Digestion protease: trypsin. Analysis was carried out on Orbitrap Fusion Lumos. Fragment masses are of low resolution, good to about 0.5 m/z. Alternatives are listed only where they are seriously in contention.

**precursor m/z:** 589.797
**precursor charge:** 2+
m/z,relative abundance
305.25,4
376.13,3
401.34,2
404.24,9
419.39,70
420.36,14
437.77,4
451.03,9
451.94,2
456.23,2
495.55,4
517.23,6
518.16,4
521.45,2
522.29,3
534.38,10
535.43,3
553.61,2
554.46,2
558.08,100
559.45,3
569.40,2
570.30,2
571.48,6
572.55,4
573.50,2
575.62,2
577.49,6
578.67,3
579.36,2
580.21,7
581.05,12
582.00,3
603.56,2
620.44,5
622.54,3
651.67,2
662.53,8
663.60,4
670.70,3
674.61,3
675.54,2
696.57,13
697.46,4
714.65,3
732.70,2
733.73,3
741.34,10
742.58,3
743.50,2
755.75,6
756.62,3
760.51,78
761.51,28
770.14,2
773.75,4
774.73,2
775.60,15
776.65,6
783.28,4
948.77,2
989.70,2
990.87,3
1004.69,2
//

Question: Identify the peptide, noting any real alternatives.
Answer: (ac)-M(ox)DVLKDPFR (99%)

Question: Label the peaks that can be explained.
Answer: 401.34: y3-H2O, 404.24: b3, 419.39: y3, 420.36: y3 isotope, 534.38: y4, 535.43: y4 isotope, 581.05: precursor-H2O^2+, 662.53: y5, 663.60: y5 isotope, 760.51: b6, 761.51: b6 isotope, 775.60: y6, 776.65: y6 isotope, 989.70: y8, 1004.69: b8

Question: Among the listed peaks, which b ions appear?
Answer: b3, b6 and b8.

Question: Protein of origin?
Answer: Uncharacterized protein (SELMODRAFT_403366, D8QTY3), residues 1 to 9.

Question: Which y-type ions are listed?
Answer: y3, y4, y5, y6 and y8.

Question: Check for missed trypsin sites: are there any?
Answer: The peptide has 1, after K5.